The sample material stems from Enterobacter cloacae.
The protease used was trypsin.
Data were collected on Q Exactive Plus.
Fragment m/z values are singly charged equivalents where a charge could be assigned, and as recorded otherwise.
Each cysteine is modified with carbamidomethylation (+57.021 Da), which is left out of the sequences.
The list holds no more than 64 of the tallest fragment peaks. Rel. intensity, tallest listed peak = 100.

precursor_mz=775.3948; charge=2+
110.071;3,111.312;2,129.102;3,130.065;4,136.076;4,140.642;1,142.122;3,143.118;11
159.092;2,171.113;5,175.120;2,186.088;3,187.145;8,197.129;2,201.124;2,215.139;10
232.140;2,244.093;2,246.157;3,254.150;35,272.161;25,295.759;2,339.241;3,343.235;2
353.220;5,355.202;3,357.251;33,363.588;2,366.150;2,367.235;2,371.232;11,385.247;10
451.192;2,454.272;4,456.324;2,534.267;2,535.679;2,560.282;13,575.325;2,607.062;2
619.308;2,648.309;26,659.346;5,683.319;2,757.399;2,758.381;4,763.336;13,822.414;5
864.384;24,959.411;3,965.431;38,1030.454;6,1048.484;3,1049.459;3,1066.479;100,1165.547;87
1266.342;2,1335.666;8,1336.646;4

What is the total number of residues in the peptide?
It contains 16 residues.

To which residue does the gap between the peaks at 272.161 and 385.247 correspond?
Peak-to-peak difference 113.086; matches leucine or isoleucine (L/I), residue mass 113.084.

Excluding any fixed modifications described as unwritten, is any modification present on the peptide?
No, none to report.

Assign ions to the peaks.
ion	m/z
y1	175.120
y2	232.140
y6	534.267
y7	648.309
y8	763.336
y9	864.384
y10	965.431
y11	1066.479
y12	1165.547
y14	1335.666
b2	215.139
b3	272.161
b4	385.247
y11-NH3	1049.459
b2-H2O	197.129
b3-H2O	254.150
b4-H2O	367.235
a2	187.145
a4	357.251
int. GI-CO	143.118
int. GI	171.113
int. VT	201.124
int. TGIV	371.232

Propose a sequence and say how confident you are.
LTGIVTTTDNGGSTGR (confident)